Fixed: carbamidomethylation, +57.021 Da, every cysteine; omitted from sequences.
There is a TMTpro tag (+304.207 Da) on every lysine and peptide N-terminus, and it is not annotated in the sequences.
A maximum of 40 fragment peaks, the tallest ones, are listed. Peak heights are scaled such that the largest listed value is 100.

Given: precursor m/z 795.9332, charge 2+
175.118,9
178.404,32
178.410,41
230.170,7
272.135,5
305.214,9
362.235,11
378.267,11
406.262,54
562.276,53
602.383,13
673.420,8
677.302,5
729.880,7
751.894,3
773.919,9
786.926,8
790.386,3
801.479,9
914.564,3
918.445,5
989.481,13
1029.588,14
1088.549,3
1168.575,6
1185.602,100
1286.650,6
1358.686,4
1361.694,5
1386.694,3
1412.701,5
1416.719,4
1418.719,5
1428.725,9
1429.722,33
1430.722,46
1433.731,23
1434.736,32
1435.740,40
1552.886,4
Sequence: TPVAQLDCLNR 0.99
Modifications: only the fixed ones
Elemental formula: C61[13C]7H116N18[15N]2O21S
Theoretical neutral mass: 1589.8520 Da
Error: -0.1 ppm
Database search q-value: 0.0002
Residues whose order the peaks leave open: C8-N10
Fragment ions:
1185.60  y10
406.26  b1
562.28  y4
1029.59  b7
989.48  y8
602.38  b3
378.27  a1
801.48  b5
175.12  y1
305.21  whole tag
673.42  b4
786.93  prec-H2O^2
1168.58  y10-NH3
272.14  y2-NH3
677.30  y5
918.45  y7
914.56  b6
790.39  y6
1088.55  y9

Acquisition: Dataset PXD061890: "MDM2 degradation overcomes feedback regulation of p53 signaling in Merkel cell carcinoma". Species: Homo sapiens. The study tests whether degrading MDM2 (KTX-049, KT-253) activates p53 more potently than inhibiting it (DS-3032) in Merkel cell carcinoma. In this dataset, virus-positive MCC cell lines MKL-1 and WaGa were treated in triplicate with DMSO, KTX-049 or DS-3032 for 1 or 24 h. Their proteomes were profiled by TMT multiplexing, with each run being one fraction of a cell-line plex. Peptides were generated by digestion with trypsin. Spectra were acquired by HCD fragmentation; the instrument was Orbitrap Fusion Lumos.